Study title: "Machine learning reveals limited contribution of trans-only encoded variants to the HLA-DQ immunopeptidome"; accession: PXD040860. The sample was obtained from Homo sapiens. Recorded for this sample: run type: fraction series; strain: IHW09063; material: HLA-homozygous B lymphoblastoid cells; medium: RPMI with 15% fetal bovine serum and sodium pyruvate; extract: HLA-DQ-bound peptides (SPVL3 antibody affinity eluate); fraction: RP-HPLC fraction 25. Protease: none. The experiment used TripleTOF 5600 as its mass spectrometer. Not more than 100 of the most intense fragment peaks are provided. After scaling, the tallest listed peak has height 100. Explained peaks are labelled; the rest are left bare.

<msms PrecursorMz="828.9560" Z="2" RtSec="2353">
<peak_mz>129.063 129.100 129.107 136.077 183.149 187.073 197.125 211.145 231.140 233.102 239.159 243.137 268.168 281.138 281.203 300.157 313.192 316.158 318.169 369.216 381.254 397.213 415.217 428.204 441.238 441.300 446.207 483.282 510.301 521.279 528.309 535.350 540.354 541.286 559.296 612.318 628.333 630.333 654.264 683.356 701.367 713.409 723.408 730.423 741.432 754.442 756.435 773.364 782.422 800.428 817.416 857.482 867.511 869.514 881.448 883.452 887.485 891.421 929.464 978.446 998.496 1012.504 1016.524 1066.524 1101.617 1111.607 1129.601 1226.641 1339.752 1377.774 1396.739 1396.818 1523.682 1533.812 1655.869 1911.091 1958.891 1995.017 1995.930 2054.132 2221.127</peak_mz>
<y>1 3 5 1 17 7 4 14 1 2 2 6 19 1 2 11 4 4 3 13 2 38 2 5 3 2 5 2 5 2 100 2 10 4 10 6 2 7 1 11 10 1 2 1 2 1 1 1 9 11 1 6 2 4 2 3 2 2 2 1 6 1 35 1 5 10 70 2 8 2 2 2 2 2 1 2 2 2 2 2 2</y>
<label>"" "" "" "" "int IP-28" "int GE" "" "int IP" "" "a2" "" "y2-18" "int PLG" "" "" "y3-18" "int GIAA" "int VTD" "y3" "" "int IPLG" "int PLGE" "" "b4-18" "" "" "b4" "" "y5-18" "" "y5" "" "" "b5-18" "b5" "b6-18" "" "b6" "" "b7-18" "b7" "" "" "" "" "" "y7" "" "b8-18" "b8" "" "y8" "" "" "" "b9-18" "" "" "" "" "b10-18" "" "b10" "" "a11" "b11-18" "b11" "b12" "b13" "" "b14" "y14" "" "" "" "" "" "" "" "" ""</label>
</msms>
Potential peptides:
#1 EMKGIAAVTDIPLGEI 0.99
Modified residues: none | Chemical formula: C73H125N17O24S | Precursor mass error: +10.3 ppm | Bonds covered: 12 of 15 | Protein match: Acid ceramidase (ASAH1, Q13510) | Organism: Homo sapiens | Observed mass: 1655.897 Da | Residues the ladder does not order: E1-M2, K3-G4, E15-I16